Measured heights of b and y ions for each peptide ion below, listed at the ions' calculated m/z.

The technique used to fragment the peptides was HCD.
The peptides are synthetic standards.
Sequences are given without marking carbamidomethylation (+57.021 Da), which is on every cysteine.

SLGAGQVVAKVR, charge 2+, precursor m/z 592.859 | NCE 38
175.119 220 <y1>
201.123 430 <b2>
258.145 629 <b3>
274.187 120 <y2>
329.182 70 <b4>
336.232 40 <y6²⁺>
386.203 20 <b5>
400.261 30 <y7²⁺>
402.282 150 <y3>
428.772 160 <y8²⁺>
464.290 90 <y9²⁺>
473.319 440 <y4>
492.801 260 <y10²⁺>
514.262 30 <b6>
549.343 50 <y11²⁺>
572.388 859 <y5>
613.330 20 <b7>
671.456 679 <y6>
799.515 220 <y7>
856.536 789 <y8>
927.573 190 <y9>
984.595 999 <y10>

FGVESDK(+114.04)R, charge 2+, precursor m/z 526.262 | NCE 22
175.119 470 <y1>
205.097 190 <b2>
304.166 320 <b3>
374.683 60 <y5²⁺>
417.257 240 <y2>
424.217 480 <y6²⁺>
433.208 220 <b4>
452.728 320 <y7²⁺>
520.240 60 <b5>
532.284 210 <y3>
619.316 629 <y4>
635.267 150 <b6>
748.358 999 <y5>
847.427 160 <y6>
877.405 60 <b7>
904.448 270 <y7>

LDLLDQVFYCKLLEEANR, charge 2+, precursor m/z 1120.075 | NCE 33
175.119 150 <y1>
229.118 280 <b2>
289.162 70 <y2>
342.202 749 <b3>
360.199 150 <y3>
455.286 120 <b4>
489.242 310 <y4>
570.313 220 <b5>
618.284 280 <y5>
698.372 170 <b6>
721.858 150 <y11²⁺>
731.368 370 <y6>
771.393 120 <y12²⁺>
797.440 190 <b7>
835.422 200 <y13²⁺>
844.452 380 <y7>
892.935 180 <y14²⁺>
949.477 200 <y15²⁺>
972.547 270 <y8>
1006.019 230 <y16²⁺>
1063.533 90 <y17²⁺>
1107.572 30 <b9>
1132.578 539 <y9>
1295.641 589 <y10>
1442.710 999 <y11>
1508.782 30 <b12>
1541.778 190 <y12>
1669.837 40 <y13>
1784.864 40 <y14>

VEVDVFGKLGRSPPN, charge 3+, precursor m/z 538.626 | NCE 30
133.061 150 <y1>
229.118 480 <b2>
230.114 90 <y2>
327.166 130 <y3>
414.198 20 <y4>
443.214 40 <b4>
463.264 80 <y9²⁺>
536.799 200 <y10²⁺>
586.333 190 <y11²⁺>
627.321 160 <y6>
643.846 350 <y12²⁺>
644.356 220 <b12²⁺>
693.380 999 <y13²⁺>
740.405 180 <y7>
741.409 60 <b14²⁺>
757.902 509 <y14²⁺>
868.500 40 <y8>
925.521 110 <y9>

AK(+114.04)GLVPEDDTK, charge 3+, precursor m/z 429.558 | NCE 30
147.113 90 <y1>
242.648 10 <b4²⁺>
248.160 470 <y2>
314.182 70 <b2>
352.659 509 <y6²⁺>
363.187 80 <y3>
371.204 70 <b3>
478.214 190 <y4>
484.288 480 <b4>
583.356 210 <b5>
607.257 250 <y5>
704.310 999 <y6>
803.378 20 <y7>

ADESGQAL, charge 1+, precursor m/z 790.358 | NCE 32
132.102 274 <y1>
187.071 999 <b2>
203.139 219 <y2>
316.114 958 <b3>
331.198 233 <y3>
403.146 493 <b4>
460.167 260 <b5>
588.226 999 <b6>
659.263 602 <b7>

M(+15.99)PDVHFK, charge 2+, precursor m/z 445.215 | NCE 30
147.113 819 <y1>
245.095 140 <b2>
294.181 959 <y2>
298.628 70 <b5²⁺>
360.122 90 <b3>
371.698 659 <y6²⁺>
431.240 380 <y3>
459.191 230 <b4>
530.309 470 <y4>
645.336 569 <y5>
742.388 999 <y6>

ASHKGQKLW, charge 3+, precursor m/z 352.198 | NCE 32
159.076 240 <b2>
205.097 999 <y1>
296.135 150 <b3>
318.181 310 <y2>
369.206 100 <b7²⁺>
380.229 130 <y6²⁺>
424.230 80 <b4>
425.748 190 <b8²⁺>
446.276 240 <y3>
448.759 390 <y7²⁺>
481.252 50 <b5>
492.275 300 <y8²⁺>
609.310 70 <b6>
631.356 210 <y5>
737.405 30 <b7>
759.451 370 <y6>

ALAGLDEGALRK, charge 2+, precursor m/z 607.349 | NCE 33
147.113 30 <y1>
185.128 629 <b2>
256.166 100 <b3>
303.214 40 <y2>
313.187 190 <b4>
337.203 20 <y6²⁺>
394.717 70 <y7²⁺>
426.271 20 <b5>
451.259 80 <y8²⁺>
479.769 270 <y9²⁺>
487.335 60 <y4>
515.288 519 <y10²⁺>
541.298 20 <b6>
544.357 370 <y5>
571.830 90 <y11²⁺>
673.399 500 <y6>
788.426 799 <y7>
901.510 300 <y8>
958.532 719 <y9>
1029.569 999 <y10>
1067.584 10 <b11>
1142.653 20 <y11>

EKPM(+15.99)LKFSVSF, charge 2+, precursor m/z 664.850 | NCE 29
166.086 170 <y1>
253.118 500 <y2>
258.145 50 <b2>
352.187 10 <y3>
445.744 10 <b7²⁺>
502.233 10 <b4>
536.281 999 <y9²⁺>
538.794 60 <b9²⁺>
582.310 80 <b10²⁺>
586.287 10 <y5>
600.328 120 <y10²⁺>
615.317 60 <b5>
714.382 80 <y6>
743.412 40 <b6>
827.466 80 <y7>
890.480 20 <b7>
974.502 50 <y8>
977.512 50 <b8>
1071.554 679 <y9>
1076.581 100 <b9>

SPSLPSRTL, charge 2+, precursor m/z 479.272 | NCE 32
185.092 200 <b2>
272.124 150 <b3>
287.171 80 <y5²⁺>
385.208 20 <b4>
435.756 60 <y8²⁺>
476.283 40 <y4>
573.336 999 <y5>
686.420 120 <y6>
773.452 320 <y7>

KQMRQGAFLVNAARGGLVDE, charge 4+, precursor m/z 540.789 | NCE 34
148.060 999 <y1>
263.087 819 <y2>
336.684 10 <b5²⁺>
362.156 20 <y3>
387.218 10 <b10³⁺>
400.713 80 <b7²⁺>
474.248 330 <b8²⁺>
524.624 20 <b14³⁺>
530.790 509 <b9²⁺>
543.632 10 <b15³⁺>
544.302 20 <b4>
562.639 300 <b16³⁺>
580.324 210 <b10²⁺>
600.333 180 <b17³⁺>
633.356 10 <b18³⁺>
637.345 80 <b11²⁺>
671.699 40 <b19³⁺>
672.361 40 <b5>
672.864 30 <b12²⁺>
680.865 10 <y13²⁺>
708.382 10 <b13²⁺>
786.433 20 <b14²⁺>
800.420 50 <b7>
816.421 20 <y8>
843.454 270 <b16²⁺>
899.997 410 <b17²⁺>
947.488 70 <b8>
1060.572 50 <b9>
1159.641 10 <b10>

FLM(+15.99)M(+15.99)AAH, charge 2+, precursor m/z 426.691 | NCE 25
156.077 999 <y1>
227.114 40 <y2>
261.160 280 <b2>
296.615 150 <y5²⁺>
298.151 70 <y3>
353.157 370 <y6²⁺>
408.195 90 <b3>
445.186 190 <y4>
592.222 789 <y5>
697.305 50 <b6>
705.306 130 <y6>

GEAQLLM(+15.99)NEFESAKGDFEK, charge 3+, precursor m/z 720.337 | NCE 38
147.113 300 <y1>
187.071 999 <b2>
258.108 330 <b3>
276.155 100 <y2>
386.167 70 <b4>
423.224 240 <y3>
441.222 70 <y8²⁺>
499.251 40 <b5>
579.277 50 <y10²⁺>
595.272 440 <y5>
643.799 30 <y11²⁺>
700.820 70 <y12²⁺>
723.367 250 <y6>
774.338 80 <y13²⁺>
794.404 130 <y7>
830.880 10 <y14²⁺>
881.436 330 <y8>
887.422 20 <y15²⁺>
1010.479 220 <y9>
1157.547 240 <y10>
1286.590 60 <y11>
1400.633 90 <y12>